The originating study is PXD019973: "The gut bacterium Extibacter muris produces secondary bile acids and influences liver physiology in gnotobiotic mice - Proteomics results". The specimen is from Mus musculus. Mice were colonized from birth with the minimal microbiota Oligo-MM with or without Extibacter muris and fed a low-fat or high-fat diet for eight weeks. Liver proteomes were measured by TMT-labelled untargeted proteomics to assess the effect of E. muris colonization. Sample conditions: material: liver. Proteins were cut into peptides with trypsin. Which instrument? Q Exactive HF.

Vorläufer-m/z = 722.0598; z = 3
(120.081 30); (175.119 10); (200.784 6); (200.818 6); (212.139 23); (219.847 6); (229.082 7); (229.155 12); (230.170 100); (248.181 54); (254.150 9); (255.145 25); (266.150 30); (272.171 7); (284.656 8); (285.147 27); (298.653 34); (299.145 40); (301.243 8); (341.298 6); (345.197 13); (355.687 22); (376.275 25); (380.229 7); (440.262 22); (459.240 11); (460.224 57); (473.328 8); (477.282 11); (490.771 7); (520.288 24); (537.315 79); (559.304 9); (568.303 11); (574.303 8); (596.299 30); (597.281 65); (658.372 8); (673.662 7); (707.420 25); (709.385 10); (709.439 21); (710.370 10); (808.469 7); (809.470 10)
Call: (tmt)-DN(deam)HLLGTFDLTGIPPAPR
How sure: very high, 98%
Mods: a TMT 6/10/11-plex tag on the N-terminus and deamidation on N2 | Theoretical neutral mass: 2163.1527 Da | Mass error: +2.2 ppm | Share of listed intensity explained: 59% | Bond coverage: 10 of 17 | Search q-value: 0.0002 | Organism: Mus musculus | Precursor neutral mass: 2163.158 Da
Peak identities: 120.081 is imm F, 175.119 is y(1), 230.170 is tag ion, 255.145 is y(2)-NH3, 266.150 is PPA internal, 272.171 is y(2), 299.145 is b(3)^2, 345.197 is b(1), 355.687 is b(4)^2, 440.262 is y(4), 460.224 is b(2), 520.288 is y(5)-NH3, 537.315 is y(5), 597.281 is b(3), 707.420 is y(7), 710.370 is b(4), 808.469 is y(8)